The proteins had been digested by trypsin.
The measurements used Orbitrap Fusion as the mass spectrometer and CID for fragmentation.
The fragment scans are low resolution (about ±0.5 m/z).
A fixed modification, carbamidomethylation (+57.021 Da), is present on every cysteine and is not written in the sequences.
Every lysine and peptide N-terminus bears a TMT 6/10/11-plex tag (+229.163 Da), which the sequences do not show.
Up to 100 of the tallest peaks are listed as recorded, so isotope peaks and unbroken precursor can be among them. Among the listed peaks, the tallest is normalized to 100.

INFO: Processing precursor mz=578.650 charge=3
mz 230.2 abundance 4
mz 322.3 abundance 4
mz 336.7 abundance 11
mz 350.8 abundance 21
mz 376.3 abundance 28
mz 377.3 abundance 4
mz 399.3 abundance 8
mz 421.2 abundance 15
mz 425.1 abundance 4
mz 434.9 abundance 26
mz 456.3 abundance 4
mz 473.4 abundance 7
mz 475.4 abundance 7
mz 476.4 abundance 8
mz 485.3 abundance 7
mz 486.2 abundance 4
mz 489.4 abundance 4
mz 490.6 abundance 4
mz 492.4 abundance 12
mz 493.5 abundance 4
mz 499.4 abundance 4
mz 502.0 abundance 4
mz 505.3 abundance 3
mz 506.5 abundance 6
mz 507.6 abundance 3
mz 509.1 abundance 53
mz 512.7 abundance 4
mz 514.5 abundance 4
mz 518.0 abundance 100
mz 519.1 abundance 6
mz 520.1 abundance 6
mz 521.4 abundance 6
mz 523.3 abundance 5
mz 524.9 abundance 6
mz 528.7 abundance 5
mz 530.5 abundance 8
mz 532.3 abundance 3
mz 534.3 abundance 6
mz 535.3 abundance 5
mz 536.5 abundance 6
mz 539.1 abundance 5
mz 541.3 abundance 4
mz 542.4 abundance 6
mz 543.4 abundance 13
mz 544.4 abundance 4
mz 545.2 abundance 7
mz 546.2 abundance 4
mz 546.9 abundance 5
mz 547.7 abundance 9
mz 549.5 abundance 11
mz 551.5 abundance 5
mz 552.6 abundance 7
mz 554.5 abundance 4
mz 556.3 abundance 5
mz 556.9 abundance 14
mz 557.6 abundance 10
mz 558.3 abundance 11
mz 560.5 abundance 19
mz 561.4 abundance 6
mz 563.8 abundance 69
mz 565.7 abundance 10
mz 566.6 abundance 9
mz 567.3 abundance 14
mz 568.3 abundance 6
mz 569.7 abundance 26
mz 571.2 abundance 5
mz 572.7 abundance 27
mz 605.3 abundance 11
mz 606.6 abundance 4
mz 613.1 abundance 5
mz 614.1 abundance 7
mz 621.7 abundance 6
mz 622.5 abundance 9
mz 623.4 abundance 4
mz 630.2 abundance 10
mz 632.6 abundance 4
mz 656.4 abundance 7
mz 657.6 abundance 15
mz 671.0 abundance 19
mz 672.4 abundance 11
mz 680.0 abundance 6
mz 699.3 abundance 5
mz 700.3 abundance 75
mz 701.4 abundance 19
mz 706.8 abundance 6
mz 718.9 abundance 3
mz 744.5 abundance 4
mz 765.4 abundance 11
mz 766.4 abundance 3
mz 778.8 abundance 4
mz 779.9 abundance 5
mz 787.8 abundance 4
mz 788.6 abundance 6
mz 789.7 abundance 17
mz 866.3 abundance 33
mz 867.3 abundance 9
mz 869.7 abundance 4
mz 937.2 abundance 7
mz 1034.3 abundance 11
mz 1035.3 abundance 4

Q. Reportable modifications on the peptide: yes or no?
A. Negative.

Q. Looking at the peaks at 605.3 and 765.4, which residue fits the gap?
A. The residue mass of cysteine (C) with carbamidomethylation is 160.0, which matches the gap of 160.1.

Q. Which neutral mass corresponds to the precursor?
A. Taking the proton mass 1.00728 off the m/z and then multiplying by 3 gives 1732.928 Da.

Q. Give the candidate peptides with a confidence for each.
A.
1. LYGHPATCLAVFR | very high

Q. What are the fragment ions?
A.
b4^2	350.8
b5^2	399.3
y3	421.2
b6^2	434.9
y4	492.4
y4 isotope	493.5
y9^2	518.0
b8^2	565.7
prec-18^3	572.7
y5	605.3
b10^2	657.6
a4	672.4
b4	700.3
b4 isotope	701.4
y6	765.4
y6 isotope	766.4
y7	866.3
y7 isotope	867.3

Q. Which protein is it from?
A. General transcription factor IIH subunit 4 (GTF2H4, Q92759), residues 34 to 46.